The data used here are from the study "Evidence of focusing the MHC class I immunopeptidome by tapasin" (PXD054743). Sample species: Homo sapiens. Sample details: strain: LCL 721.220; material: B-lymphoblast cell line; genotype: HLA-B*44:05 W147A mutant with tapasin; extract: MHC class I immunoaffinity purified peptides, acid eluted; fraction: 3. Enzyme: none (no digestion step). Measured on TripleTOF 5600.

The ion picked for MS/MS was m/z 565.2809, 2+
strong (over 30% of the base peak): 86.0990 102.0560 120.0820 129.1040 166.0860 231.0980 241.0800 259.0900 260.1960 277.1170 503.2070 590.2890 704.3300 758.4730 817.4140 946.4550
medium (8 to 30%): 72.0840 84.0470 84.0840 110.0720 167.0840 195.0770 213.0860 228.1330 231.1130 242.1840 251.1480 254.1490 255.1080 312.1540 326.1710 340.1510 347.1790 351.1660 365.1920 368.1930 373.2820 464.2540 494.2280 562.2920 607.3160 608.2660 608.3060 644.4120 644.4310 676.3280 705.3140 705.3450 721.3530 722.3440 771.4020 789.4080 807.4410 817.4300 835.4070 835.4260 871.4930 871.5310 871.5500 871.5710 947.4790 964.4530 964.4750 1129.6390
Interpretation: EEVLHNLEF
Confidence: 0.99
Mods: none
Formula: C51H76N12O17
Mass error: +1.9 ppm
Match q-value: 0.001
From protein: Caprin-2 (CAPRIN2, Q6IMN6)
Protein positions: 168-176
Organism: Homo sapiens
Order taken from the database: V3-H5
Fragment assignments:
84.0470  immonium E-H2O
86.0990  immonium L/I
102.0560  a1
110.0720  immonium H
120.0820  immonium F
166.0860  y1
228.1330  internal NL
231.0980  a2
241.0800  b2-H2O
251.1480  internal LH
259.0900  b2
277.1170  y2-H2O
340.1510  b3-H2O
365.1920  internal LHN
464.2540  internal VLHN
494.2280  internal HNLE
590.2890  b5-H2O
608.3060  b5
704.3300  b6-H2O
705.3140  b6-NH3
705.3450  b6-H2O iso1
722.3440  b6
807.4410  a7
817.4140  b7-H2O
835.4260  b7
946.4550  b8-H2O
964.4750  b8